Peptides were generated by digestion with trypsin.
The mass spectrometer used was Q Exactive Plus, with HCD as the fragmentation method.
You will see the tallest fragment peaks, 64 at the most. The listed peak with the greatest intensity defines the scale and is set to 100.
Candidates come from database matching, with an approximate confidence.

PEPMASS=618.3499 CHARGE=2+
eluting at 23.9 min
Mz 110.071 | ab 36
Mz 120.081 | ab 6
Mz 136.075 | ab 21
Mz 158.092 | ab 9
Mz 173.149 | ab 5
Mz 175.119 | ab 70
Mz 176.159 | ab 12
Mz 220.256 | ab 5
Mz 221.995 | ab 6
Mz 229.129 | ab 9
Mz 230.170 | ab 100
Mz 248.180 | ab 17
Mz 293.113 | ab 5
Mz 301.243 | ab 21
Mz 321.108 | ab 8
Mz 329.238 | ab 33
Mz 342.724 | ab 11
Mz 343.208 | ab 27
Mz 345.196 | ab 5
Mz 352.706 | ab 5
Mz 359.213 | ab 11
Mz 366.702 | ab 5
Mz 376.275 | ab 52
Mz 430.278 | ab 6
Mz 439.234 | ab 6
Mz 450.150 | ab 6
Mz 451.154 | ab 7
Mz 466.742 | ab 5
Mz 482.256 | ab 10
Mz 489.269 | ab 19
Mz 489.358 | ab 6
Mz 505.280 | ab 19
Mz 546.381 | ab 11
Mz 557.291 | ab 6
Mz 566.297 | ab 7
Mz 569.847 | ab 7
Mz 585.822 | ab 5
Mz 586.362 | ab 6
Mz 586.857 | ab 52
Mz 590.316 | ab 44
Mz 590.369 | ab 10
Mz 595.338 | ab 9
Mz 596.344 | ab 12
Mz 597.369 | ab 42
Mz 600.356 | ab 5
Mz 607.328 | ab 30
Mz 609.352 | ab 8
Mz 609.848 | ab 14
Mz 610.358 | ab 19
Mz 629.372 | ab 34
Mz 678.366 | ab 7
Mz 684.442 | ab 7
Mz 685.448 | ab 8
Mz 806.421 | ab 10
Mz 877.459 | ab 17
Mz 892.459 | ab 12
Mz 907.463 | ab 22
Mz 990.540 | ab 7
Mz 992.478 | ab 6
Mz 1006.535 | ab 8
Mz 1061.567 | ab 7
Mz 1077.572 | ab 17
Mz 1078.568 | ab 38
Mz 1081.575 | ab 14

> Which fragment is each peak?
{"y1": 175.119, "y4": 430.278, "y6": 629.372, "y8": 907.463, "b1": 329.238, "b3": 607.328, "b4": 678.366, "b5": 806.421, "b6": 877.459, "b7": 990.540, "y1-NH3": 158.092, "y2-NH3": 229.129, "a1": 301.243, "imm Y": 136.075, "cleaved tag": 230.170}

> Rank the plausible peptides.
1. (tmt)-VYN(deam)AQAIAR	98%

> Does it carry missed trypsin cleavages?
It has none.

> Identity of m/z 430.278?
Ion: y4. m/z: 430.278. Corresponds to the last 4 residues (AIAR), charge 1+.

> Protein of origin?
PEP-CTERM system TPR-repeat protein PrsT (prsT, A0A6P1ZFK3), residues 546 to 554.